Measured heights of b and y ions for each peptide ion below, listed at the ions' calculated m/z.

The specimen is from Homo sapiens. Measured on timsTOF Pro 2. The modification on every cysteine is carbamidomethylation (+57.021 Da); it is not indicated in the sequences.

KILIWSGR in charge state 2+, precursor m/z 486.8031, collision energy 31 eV
319.172:8 [y3],355.270:36 [b3],468.354:19 [b4],505.252:100 [y4],618.336:66 [y5],654.434:15 [b5],731.420:87 [y6],844.504:31 [y7]

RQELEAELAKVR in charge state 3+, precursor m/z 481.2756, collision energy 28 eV
264.150:22 [b4^2],274.187:20 [y2],328.672:33 [b5^2],358.227:34 [y6^2],364.190:29 [b6^2],393.745:35 [y7^2],402.282:34 [y3],414.210:55 [b3],473.319:100 [y4],527.294:96 [b4],
579.330:31 [y10^2],586.404:90 [y5],656.336:85 [b5],715.446:34 [y6],727.373:44 [b6],786.483:29 [y7],856.416:23 [b7],915.526:37 [y8],969.500:20 [b8],1040.537:24 [b9]

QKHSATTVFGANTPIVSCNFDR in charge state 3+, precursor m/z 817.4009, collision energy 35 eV
290.146:53 [y2],481.252:23 [b4],500.764:65 [b9^2],551.257:43 [y4],552.289:32 [b5],554.266:45 [y9^2],564.793:40 [b11^2],604.790:31 [y10^2],621.815:39 [b12^2],672.339:100 [b13^2],
711.288:13 [y5],777.407:10 [b15^2],798.320:24 [y6],853.453:51 [b8],897.388:40 [y7],1010.472:22 [y8],1107.525:49 [y9],1208.573:53 [y10],1343.670:55 [b13]

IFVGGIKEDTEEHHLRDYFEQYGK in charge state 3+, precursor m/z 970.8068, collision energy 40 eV
360.228:25 [b3],367.198:19 [y3],796.884:58 [y12^2],959.520:19 [b9],976.450:68 [y15^2],1033.964:100 [y16^2],1162.533:18 [y18^2],1208.582:18 [b20^2],1219.075:81 [y19^2],1272.611:19 [b21^2],
1276.096:84 [y21^2],1354.143:39 [b22^2]

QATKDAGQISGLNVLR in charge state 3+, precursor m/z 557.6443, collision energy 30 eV
307.703:17 [y5^2],379.730:49 [y7^2],387.271:39 [y3],436.272:22 [y8^2],457.241:29 [b9^2],501.314:100 [y4],529.267:46 [b11^2],544.273:40 [b5],614.398:43 [y5],615.310:33 [b6],
671.420:86 [y6],672.331:80 [b7],736.415:8 [y14^2],758.452:95 [y7],771.934:61 [y15^2],800.390:35 [b8],871.536:40 [y8],1056.616:15 [y10],1242.680:15 [y12]

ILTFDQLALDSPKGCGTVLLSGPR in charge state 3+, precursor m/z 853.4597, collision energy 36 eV
227.175:7 [b2],328.223:15 [b3],329.193:15 [y3],416.225:16 [y4],475.292:3 [b4],529.309:16 [y5],530.284:5 [y10^2],590.318:32 [b5],622.843:5 [y12^2],642.393:8 [y6],
671.369:9 [y13^2],714.885:25 [y14^2],718.377:6 [b6],741.462:4 [y7],772.398:35 [y15^2],828.941:18 [y16^2],830.424:5 [b15^2],831.461:10 [b7],842.509:5 [y8],864.459:26 [y17^2],
899.531:5 [y9],902.498:11 [b8],921.001:30 [y18^2],985.030:22 [y19^2],1015.582:7 [b9],1042.544:31 [y20^2],1116.078:43 [y21^2],1116.583:36 [y11],1130.609:11 [b10],1166.602:100 [y22^2],
1223.144:18 [y23^2],1341.731:6 [y13],1428.763:8 [y14]

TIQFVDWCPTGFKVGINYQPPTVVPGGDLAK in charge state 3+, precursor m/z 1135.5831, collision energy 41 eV
329.182:19 [y7^2],343.198:9 [b3],490.266:23 [b4],503.282:8 [y5],527.301:18 [y11^2],560.304:21 [y6],575.827:100 [y12^2],589.334:31 [b5],639.856:9 [y13^2],657.357:34 [y7],
704.361:14 [b6],756.425:12 [y8],778.409:3 [y15^2],834.951:6 [y16^2],855.493:9 [y9],863.462:7 [y17^2],890.441:3 [b7],912.996:9 [y18^2],925.469:8 [b16^2],977.044:8 [y19^2],
982.490:21 [b17^2],1050.471:13 [b8],1050.578:11 [y20^2],1053.594:18 [y11],1064.022:23 [b18^2],1079.089:5 [y21^2],1128.051:43 [b19^2],1129.613:3 [y22^2],1147.524:12 [b9],1150.647:66 [y12],
1176.578:12 [b20^2],1178.139:21 [y23^2],1225.104:5 [b21^2],1248.572:6 [b10],1258.154:16 [y24^2],1275.628:6 [b22^2],1278.705:7 [y13],1305.593:2 [b11],1325.162:3 [b23^2],1351.194:22 [y25^2],
1374.696:10 [b24^2],1408.707:22 [y26^2],1452.662:3 [b12],1458.242:2 [y27^2],1531.776:9 [y28^2],1595.805:5 [y29^2],1679.825:5 [b14]

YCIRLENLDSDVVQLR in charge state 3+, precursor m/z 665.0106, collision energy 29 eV
288.203:32 [y2],324.101:30 [b2],416.262:35 [y3],437.185:31 [b3],475.232:51 [b7^2],515.330:65 [y4],531.774:26 [b8^2],589.287:56 [b9^2],593.286:49 [b4],614.398:22 [y5],
632.803:37 [b10^2],690.317:18 [b11^2],706.370:34 [b5],729.425:79 [y6],739.851:9 [b12^2],816.457:71 [y7],835.413:100 [b6],835.465:37 [y14^2],915.481:36 [y15^2],931.484:23 [y8],
949.456:23 [b7],1062.540:43 [b8],1177.567:17 [b9],1264.599:20 [b10],1379.626:21 [b11]